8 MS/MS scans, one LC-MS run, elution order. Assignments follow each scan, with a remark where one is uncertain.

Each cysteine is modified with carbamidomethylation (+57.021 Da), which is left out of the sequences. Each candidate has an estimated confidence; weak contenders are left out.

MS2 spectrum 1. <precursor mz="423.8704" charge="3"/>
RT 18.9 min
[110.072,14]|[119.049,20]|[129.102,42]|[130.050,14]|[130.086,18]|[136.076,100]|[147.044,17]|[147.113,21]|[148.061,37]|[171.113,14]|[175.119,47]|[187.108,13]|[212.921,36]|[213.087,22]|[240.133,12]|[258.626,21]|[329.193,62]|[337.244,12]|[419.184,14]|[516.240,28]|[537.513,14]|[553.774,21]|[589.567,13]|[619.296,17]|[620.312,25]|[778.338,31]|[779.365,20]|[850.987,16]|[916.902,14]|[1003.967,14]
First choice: unknown
Neutral mass: 1268.589 Da

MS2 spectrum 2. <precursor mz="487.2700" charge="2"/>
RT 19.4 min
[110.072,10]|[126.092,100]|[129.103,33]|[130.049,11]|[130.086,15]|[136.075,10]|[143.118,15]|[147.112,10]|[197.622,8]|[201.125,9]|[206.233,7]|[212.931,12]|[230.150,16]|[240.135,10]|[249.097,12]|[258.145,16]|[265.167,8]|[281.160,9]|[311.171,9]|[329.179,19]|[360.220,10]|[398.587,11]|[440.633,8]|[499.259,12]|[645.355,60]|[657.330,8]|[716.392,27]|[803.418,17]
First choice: KEAQDLAAK 0.50
Neutral mass: 972.525 Da
Peaks accounted for: 147.112 -> y1; 645.355 -> y6; 716.392 -> y7; 258.145 -> b2; 329.179 -> b3; 129.103 -> y1-18; 130.086 -> y1-17; 201.125 -> y2-17; 240.135 -> b2-18; 311.171 -> b3-18; 230.150 -> a2

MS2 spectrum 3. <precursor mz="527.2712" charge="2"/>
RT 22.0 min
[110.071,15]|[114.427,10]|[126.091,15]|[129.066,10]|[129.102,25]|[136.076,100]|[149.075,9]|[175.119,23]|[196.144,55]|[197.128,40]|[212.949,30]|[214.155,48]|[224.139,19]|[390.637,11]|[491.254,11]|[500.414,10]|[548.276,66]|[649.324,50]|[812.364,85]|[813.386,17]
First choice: QLYTGSTQR 0.90
PTMs: none
Chemical formula: C44H72N14O16
Protein's organism: Acinetobacter junii
Neutral mass: 1052.528 Da
Peaks accounted for: 175.119 -> y1; 491.254 -> y4; 548.276 -> y5; 649.324 -> y6; 224.139 -> b2-18; 214.155 -> a2; 136.076 -> immonium Y

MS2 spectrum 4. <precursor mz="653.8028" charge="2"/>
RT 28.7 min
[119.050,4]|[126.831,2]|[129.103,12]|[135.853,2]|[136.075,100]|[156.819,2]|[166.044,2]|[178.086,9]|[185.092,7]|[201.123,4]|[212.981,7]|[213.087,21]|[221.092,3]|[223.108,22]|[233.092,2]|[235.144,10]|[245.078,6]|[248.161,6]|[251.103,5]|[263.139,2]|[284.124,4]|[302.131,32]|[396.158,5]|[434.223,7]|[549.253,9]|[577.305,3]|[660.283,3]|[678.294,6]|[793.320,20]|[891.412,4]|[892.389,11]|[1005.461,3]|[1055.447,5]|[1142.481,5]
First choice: YGLKDENANPDA 0.50
Neutral mass: 1305.591 Da
Peaks accounted for: 302.131 -> y3; 221.092 -> b2; 577.305 -> b5; 891.412 -> b8; 1005.461 -> b9; 284.124 -> y3-18; 185.092 -> internal-PD-28; 213.087 -> internal-PD; 245.078 -> internal-DE; 136.075 -> immonium Y

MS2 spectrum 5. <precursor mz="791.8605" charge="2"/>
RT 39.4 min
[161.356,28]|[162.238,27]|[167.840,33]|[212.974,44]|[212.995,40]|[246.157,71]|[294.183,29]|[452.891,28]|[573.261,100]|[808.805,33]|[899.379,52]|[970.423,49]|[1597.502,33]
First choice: unassigned
Neutral mass: 1581.706 Da

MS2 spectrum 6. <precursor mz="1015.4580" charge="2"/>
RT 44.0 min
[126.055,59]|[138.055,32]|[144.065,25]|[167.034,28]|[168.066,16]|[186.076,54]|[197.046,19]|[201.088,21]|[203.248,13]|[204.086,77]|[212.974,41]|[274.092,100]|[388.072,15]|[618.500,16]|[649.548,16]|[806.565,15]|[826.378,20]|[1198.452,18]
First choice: no peptide assigned
Neutral mass: 2028.901 Da

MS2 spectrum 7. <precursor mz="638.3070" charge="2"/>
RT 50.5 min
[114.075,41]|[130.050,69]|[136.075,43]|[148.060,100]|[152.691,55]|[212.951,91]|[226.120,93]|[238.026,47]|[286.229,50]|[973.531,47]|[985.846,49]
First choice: no reliable match
Neutral mass: 1274.599 Da

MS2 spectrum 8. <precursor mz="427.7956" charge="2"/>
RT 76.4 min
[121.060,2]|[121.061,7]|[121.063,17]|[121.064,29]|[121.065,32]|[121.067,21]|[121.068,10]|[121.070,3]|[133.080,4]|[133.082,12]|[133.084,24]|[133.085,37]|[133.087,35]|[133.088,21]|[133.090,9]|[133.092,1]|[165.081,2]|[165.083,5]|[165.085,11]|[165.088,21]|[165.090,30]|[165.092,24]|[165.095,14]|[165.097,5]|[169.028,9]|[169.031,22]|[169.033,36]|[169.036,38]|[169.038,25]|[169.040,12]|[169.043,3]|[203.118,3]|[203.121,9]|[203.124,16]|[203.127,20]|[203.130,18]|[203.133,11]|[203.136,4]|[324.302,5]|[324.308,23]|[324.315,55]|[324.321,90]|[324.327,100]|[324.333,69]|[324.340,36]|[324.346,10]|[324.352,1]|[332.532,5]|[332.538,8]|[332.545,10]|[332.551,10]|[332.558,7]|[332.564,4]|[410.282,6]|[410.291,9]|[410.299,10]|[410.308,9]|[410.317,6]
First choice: no peptide assigned
Neutral mass: 853.577 Da

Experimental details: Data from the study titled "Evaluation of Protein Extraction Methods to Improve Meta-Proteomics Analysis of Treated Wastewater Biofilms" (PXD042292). Digested with trypsin. Spectra were acquired on Q Exactive HF.